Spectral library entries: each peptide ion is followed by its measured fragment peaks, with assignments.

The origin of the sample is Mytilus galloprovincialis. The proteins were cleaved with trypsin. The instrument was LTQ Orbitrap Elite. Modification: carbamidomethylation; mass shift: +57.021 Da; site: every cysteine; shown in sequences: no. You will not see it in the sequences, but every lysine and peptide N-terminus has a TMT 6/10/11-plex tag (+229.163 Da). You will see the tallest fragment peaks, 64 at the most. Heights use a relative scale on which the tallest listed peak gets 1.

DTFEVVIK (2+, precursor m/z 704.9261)
261.269: 1.00
251.247: 0.83
257.255: 0.78
253.242: 0.64
230.170: 0.51 [intact tag]
722.356: 0.42 [b4]
821.424: 0.29 [b5]
920.490: 0.21 [b6]
1251.693: 0.18
376.276: 0.15 [y1]
345.198: 0.14 [b1]
110.071: 0.13
718.421: 0.12
489.359: 0.10 [y2]
175.119: 0.09
688.371: 0.08
1249.660: 0.08
588.428: 0.08 [y3]
253.253: 0.08
587.379: 0.07
259.262: 0.07
793.427: 0.07 [a5]
1254.717: 0.07
188.159: 0.06
1033.569: 0.06 [b7]
446.245: 0.06 [b2]
447.312: 0.06
273.212: 0.05
418.249: 0.05 [a2]
694.359: 0.05 [a4]
562.337: 0.05
474.295: 0.05
1177.617: 0.05
593.313: 0.04 [b3]
502.283: 0.04
1250.679: 0.04
787.438: 0.04
458.280: 0.04
831.498: 0.04
493.385: 0.04
1305.441: 0.04
1306.784: 0.04
204.134: 0.04
889.486: 0.03
816.538: 0.03 [y5]
1126.220: 0.03
141.101: 0.03
565.318: 0.03 [a3]
1205.072: 0.03
173.149: 0.03
1280.435: 0.03
378.166: 0.03 [int(TFE)]
992.681: 0.03
361.210: 0.03
900.133: 0.03
317.175: 0.03
217.134: 0.03
914.526: 0.03
1169.645: 0.03
402.216: 0.03
120.081: 0.03 [Imm-F]
185.092: 0.03
902.471: 0.03
815.515: 0.03
Match probability: 0.99

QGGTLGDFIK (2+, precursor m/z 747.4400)
251.248: 1.00
261.268: 0.98
257.255: 0.86
230.170: 0.59 [intact tag]
1336.745: 0.39
858.449: 0.36 [b7]
1339.754: 0.21
376.276: 0.17 [y1]
1005.524: 0.16 [b8]
1335.740: 0.15
358.228: 0.11 [b1]
330.233: 0.10 [a1]
636.428: 0.09 [y3]
573.320: 0.09 [b4]
1136.635: 0.08 [y9]
1318.718: 0.06
1320.718: 0.05
188.160: 0.05
1258.484: 0.05
176.159: 0.05
253.254: 0.05
120.081: 0.05 [Imm-F]
545.321: 0.05 [a4]
1077.716: 0.05
1454.557: 0.04
415.250: 0.04 [b2]
1328.251: 0.04
1378.765: 0.04
910.845: 0.04
1314.328: 0.04
501.877: 0.04
1213.081: 0.04
1385.868: 0.04
956.643: 0.04
893.447: 0.04
1353.823: 0.04
175.119: 0.04
808.480: 0.04 [y5]
1079.613: 0.04
1137.660: 0.04
629.440: 0.03
717.573: 0.03
110.071: 0.03
931.928: 0.03
1031.726: 0.03
909.069: 0.03
375.273: 0.03
921.568: 0.03 [y6]
792.768: 0.03
479.123: 0.03
671.423: 0.03
822.419: 0.03
472.271: 0.03 [b3]
549.702: 0.03
687.397: 0.03
456.258: 0.03
378.663: 0.02
180.706: 0.02
602.711: 0.02
105.326: 0.02
293.966: 0.02
364.081: 0.02
401.768: 0.02
564.144: 0.02
Match probability: 0.99

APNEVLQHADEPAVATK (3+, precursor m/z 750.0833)
981.555: 1.00 [b7]
641.345: 0.96 [b4]
815.517: 0.94 [y6]
740.415: 0.89 [b5]
853.496: 0.81 [b6]
110.071: 0.69 [Imm-H]
230.170: 0.62 [intact tag]
251.248: 0.53
261.268: 0.51
253.242: 0.48
257.255: 0.44
647.429: 0.38 [y4]
548.360: 0.35 [y3]
255.261: 0.34
301.208: 0.28 [b1]
953.559: 0.27 [a7]
1130.627: 0.27 [y9]
1059.580: 0.25 [y8]
477.323: 0.22 [y2]
376.275: 0.17 [y1]
954.435: 0.17
718.466: 0.17 [y5]
1101.500: 0.16
712.416: 0.15 [a5]
825.501: 0.15 [a6]
1199.557: 0.11
341.145: 0.11 [int(PNE)]
613.350: 0.10 [a4]
512.303: 0.10 [b3]
867.403: 0.10
651.328: 0.09
101.070: 0.09 [Imm-Q]
1620.981: 0.08
926.540: 0.08
453.172: 0.08 [int(HADE)]
209.103: 0.08 [int(HA)]
169.097: 0.08 [int(PA)]
343.254: 0.07
1235.386: 0.07
273.211: 0.07 [a1]
253.253: 0.07
1627.448: 0.07
1684.116: 0.07
306.119: 0.07
938.465: 0.06
1901.080: 0.06
435.162: 0.06
1131.616: 0.06
870.519: 0.06
826.644: 0.06
1564.234: 0.06
324.129: 0.06 [int(HAD)]
556.226: 0.06
1554.832: 0.06
1176.351: 0.06
1286.584: 0.06
217.133: 0.06
1168.823: 0.05
102.054: 0.05 [Imm-E]
944.554: 0.05 [y7]
1119.604: 0.05
577.760: 0.05
188.159: 0.05
1157.033: 0.05
Match probability: 0.99

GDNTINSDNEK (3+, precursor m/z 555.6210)
255.261: 1.00
261.269: 0.95
617.309: 0.91 [b4]
253.241: 0.79
257.255: 0.77
230.170: 0.63 [intact tag]
259.274: 0.57
516.261: 0.45 [b3]
589.314: 0.43 [a4]
376.275: 0.40 [y1]
175.119: 0.24
402.218: 0.24 [b2]
619.361: 0.22 [y3]
599.298: 0.20 [b4-H2O]
232.140: 0.16
505.315: 0.15 [y2]
951.449: 0.15
730.392: 0.15 [b5]
702.399: 0.15 [a5]
1466.765: 0.13
935.461: 0.13 [y6]
573.284: 0.12
673.334: 0.12
215.113: 0.12
953.444: 0.11
330.271: 0.10
272.173: 0.09
102.055: 0.08 [Imm-E]
257.268: 0.08
488.267: 0.08 [a3]
110.071: 0.08
918.432: 0.08 [y6-NH3]
545.290: 0.08
255.247: 0.07
487.306: 0.07 [y2-H2O]
901.409: 0.07
158.093: 0.07
821.416: 0.07 [y5]
136.076: 0.06
803.406: 0.06 [y5-H2O]
811.721: 0.06
877.434: 0.06
132.141: 0.06
1420.308: 0.06
1362.516: 0.06
1124.798: 0.05
273.213: 0.05
188.159: 0.05
193.097: 0.05
171.076: 0.05
1075.372: 0.05
313.243: 0.05
244.094: 0.04
113.071: 0.04
175.072: 0.04
314.183: 0.04
173.150: 0.04
1184.531: 0.04
1004.361: 0.04
888.457: 0.04
429.089: 0.04
602.335: 0.04 [y3-NH3]
359.249: 0.04 [y1-NH3]
559.587: 0.04
Match probability: 0.99

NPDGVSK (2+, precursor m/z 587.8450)
261.268: 1.00
253.242: 0.82
257.255: 0.77
230.170: 0.68 [intact tag]
831.478: 0.63 [y6]
1017.556: 0.51
619.398: 0.43 [y4]
344.213: 0.38 [b1]
1019.566: 0.25
1017.475: 0.21
316.218: 0.20 [a1]
463.307: 0.20 [y2]
556.293: 0.18 [b3]
1016.554: 0.15
376.276: 0.13 [y1]
684.387: 0.12 [a5]
734.427: 0.10 [y5]
1021.479: 0.10
945.518: 0.09
833.359: 0.08
617.330: 0.08
188.160: 0.08
999.534: 0.07
712.383: 0.07 [b5]
351.311: 0.06
175.119: 0.06
255.249: 0.05
817.425: 0.05
444.300: 0.04
173.149: 0.04
946.438: 0.04
613.314: 0.04 [b4]
673.350: 0.04
799.410: 0.04 [b6]
186.153: 0.04
270.108: 0.04 [int(PDG)]
562.375: 0.04 [y3]
175.156: 0.04
110.071: 0.03
771.402: 0.03
201.124: 0.03
315.258: 0.03
343.254: 0.03
441.266: 0.03 [b2]
1002.539: 0.03
1001.457: 0.03
158.093: 0.03
787.433: 0.03
887.785: 0.02
313.244: 0.02
744.416: 0.02
924.172: 0.02
560.306: 0.02
1136.299: 0.02
229.167: 0.02
361.184: 0.02
299.191: 0.02
929.484: 0.02
944.718: 0.02
542.258: 0.02
158.615: 0.02
906.766: 0.02
718.346: 0.02
687.394: 0.02
Match probability: 0.99